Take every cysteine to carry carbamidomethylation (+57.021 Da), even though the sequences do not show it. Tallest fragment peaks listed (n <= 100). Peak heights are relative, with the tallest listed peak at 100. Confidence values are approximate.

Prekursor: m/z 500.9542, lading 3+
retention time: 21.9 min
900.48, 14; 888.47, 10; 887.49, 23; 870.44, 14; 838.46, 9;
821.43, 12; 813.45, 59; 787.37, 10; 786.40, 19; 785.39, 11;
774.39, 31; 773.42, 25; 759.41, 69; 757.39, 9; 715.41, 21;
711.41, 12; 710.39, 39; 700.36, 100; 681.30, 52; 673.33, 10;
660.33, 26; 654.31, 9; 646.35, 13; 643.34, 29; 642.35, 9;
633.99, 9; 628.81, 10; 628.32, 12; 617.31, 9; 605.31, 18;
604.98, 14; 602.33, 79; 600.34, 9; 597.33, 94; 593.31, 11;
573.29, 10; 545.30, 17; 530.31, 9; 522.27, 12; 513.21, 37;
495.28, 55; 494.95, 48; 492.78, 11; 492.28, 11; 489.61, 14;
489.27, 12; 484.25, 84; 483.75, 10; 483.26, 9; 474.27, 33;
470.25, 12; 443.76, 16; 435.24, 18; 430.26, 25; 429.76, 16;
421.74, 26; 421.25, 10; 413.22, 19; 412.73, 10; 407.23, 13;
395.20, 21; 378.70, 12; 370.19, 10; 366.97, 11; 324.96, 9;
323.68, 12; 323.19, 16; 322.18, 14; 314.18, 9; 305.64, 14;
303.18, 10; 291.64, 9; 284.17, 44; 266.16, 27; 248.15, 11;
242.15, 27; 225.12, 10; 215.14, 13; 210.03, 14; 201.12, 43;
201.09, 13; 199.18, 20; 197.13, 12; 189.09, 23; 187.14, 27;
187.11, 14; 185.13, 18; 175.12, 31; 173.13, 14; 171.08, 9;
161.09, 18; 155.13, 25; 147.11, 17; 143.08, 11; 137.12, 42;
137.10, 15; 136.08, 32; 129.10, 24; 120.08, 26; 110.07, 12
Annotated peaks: 155.13 is y1, 284.17 is y2, 413.22 is y3, 484.25 is y4, 597.33 is y5, 137.12 is y1-H2O, 266.16 is y2-H2O, 395.20 is y3-H2O, 248.15 is b2-NH3, 646.35 is b5-NH3, 323.19 is b5-H2O²⁺, 323.68 is b5-NH3²⁺, 773.42 is b6-H2O, 887.49 is b7-NH3, 443.76 is b7-H2O²⁺, 600.34 is b10-H2O²⁺, 494.95 is p-H2O³⁺, 495.28 is p-NH3³⁺, 120.08 is F immonium
ID: QK[Label:13C(6)15N(2)]K[Label:13C(6)15N(2)]FDQLLAEEK[Label:13C(6)15N(2)]
How sure: favoured, 80%
Not ruled out: something else [outside chance, 20%]
Precursor neutral mass: 1499.841 Da

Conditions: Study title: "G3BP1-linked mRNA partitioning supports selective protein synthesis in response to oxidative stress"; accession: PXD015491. Species: Homo sapiens. Sample conditions: strain: PC-3; material: cells; extract: streptavidin pull-down of APEX-biotinylated proteins; silac mix: light empty-vector APEX control and heavy APEX-G3BP1. Digestion was done with trypsin. Instrument = Orbitrap Fusion Lumos; fragmentation = HCD.